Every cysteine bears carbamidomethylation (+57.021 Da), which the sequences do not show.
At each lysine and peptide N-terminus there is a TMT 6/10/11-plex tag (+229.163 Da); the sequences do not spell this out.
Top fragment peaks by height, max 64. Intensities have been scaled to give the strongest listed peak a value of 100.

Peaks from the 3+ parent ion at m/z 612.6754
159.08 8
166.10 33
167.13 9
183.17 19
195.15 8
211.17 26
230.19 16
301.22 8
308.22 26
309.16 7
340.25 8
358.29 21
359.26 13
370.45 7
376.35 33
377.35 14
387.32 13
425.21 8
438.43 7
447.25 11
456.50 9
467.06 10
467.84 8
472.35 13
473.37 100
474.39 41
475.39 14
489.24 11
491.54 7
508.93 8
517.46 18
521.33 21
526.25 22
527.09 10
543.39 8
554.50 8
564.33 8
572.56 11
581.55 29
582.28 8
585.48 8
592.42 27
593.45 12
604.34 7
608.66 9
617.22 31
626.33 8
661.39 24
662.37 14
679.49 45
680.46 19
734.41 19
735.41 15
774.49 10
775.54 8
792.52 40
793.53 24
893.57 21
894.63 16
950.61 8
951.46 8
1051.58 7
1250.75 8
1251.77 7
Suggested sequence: QYASLTGTQALPPLF, near certain
PTMs: only the fixed ones | Calculated monoisotopic mass: 1835.0032 Da | Error: +0.6 ppm | Intensity explained: 60% | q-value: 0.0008 | From protein: Neutral alpha-glucosidase AB (GANAB, Q14697) | Observed mass: 1835.004 Da | Specificity: one end was not made by the enzyme
Fragment annotation: y4 473.37 | b4 679.49 | y4 iso1 474.39 | b5 792.52 | y1 166.10 | y3 376.35 | b10-H2O²⁺ 617.22 | b9-H2O²⁺ 581.55 | b3 592.42 | b5 iso1 793.53 | b4-H2O 661.39 | b8²⁺ 526.25 | b1 358.29 | b6 893.57 | b2 521.33 | b4 iso1 680.46 | b8-H2O²⁺ 517.46 | b3 iso1 593.45 | b5-H2O 774.49 | b7-H2O²⁺ 467.06 | b10 1250.75 | a3 564.33 | b7 950.61 | b4²⁺ 340.25 | b10 iso1 1251.77 | b8 1051.58

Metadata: The sample originates from Homo sapiens. The peptides come from proteins digested with trypsin. The fragmentation method was HCD, and the measurements were made on Orbitrap Fusion. Low-resolution MS/MS; allow 0.5 m/z on fragment masses.